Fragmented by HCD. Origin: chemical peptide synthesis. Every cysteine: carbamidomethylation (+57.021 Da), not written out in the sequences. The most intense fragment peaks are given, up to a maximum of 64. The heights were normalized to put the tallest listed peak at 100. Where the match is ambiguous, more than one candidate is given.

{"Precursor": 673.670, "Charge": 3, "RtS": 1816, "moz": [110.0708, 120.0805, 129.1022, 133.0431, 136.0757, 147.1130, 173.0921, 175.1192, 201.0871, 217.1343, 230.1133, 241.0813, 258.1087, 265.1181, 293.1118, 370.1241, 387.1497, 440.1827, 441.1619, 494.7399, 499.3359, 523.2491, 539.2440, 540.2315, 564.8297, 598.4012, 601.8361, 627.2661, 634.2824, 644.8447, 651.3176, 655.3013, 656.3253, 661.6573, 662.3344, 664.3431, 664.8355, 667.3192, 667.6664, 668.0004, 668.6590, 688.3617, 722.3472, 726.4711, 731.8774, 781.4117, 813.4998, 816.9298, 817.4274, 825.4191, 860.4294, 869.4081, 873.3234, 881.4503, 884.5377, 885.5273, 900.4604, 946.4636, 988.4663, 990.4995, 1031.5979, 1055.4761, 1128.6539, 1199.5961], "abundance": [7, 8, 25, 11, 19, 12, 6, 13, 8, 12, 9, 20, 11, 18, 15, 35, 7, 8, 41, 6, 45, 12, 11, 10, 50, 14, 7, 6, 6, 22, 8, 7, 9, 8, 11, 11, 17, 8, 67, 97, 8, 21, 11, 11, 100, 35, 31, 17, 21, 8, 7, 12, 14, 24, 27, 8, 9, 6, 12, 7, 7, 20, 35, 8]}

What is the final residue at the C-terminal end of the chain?
Arginine [R].

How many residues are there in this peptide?
Its length is 18 residues.

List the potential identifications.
{"QEEAVSSCPFASQVPVKR": "99%"}

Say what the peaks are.
120.08 (Imm-F), 133.04 (Imm-C(cam)), 173.09 (internal EA-CO), 175.12 (y1), 201.09 (internal EA), 230.11 (a2), 241.08 (b2-NH3), 258.11 (b2), 370.12 (b3-NH3), 387.15 (b3), 440.18 (b4-H2O), 441.16 (b4-NH3), 499.34 (y4), 539.24 (b5-H2O), 540.23 (b5-NH3), 564.83 (y10++), 598.40 (y5), 627.27 (b6-NH3), 644.84 (y11++), 667.67 (parent-H2O+++), 668.00 (parent-NH3+++), 688.36 (y12++), 731.88 (y13++), 781.41 (y14++), 813.50 (y7), 816.93 (y15++), 817.43 (y15++ M+1), 881.45 (y16++), 884.54 (y8), 1031.60 (y9), 1128.65 (y10)